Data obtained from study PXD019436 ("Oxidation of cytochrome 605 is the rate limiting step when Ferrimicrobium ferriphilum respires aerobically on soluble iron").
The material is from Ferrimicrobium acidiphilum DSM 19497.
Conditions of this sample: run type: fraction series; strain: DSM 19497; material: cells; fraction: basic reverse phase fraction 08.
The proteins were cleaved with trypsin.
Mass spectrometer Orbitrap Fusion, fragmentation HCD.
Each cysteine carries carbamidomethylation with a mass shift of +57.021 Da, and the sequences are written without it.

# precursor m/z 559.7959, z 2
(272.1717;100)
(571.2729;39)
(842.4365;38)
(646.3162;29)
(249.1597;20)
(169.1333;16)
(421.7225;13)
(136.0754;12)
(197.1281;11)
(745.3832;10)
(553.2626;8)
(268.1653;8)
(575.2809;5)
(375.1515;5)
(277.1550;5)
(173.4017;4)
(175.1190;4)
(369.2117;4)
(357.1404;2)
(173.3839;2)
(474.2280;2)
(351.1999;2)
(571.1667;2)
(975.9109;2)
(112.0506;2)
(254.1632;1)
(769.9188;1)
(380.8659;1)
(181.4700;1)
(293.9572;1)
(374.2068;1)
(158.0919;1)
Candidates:
1. LYPVATSDPR [99%]
PTMs: none; Formula: C50H79N13O16; Theoretical neutral mass: 1117.5768 Da; Error: +0.4 ppm; Bonds covered: 7 of 9; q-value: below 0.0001; Protein: Endo-beta-1,6-galactanase-like domain-containing protein (FEAC_11980, A0A0D8FXS2); Position in protein: 432-441; Observed mass: 1117.577 Da; Cleavage: one end was not made by the enzyme; Residues whose order the peaks leave open: L1-Y2, S7-D8
Labelled peaks:
ion	m/z
y1	175.12
y2	272.17
y4	474.23
y5	575.28
y6	646.32
y7	745.38
y8	842.44
y8 2+	421.72
b2	277.16
b3	374.21
y1-NH3	158.09
y2-H2O	254.16
a2	249.16
int PV-CO	169.13
int PV	197.13
int PVA	268.17
int PVAT	369.21
int ATSD	375.15
int PVATSD	571.27
imm. Y	136.08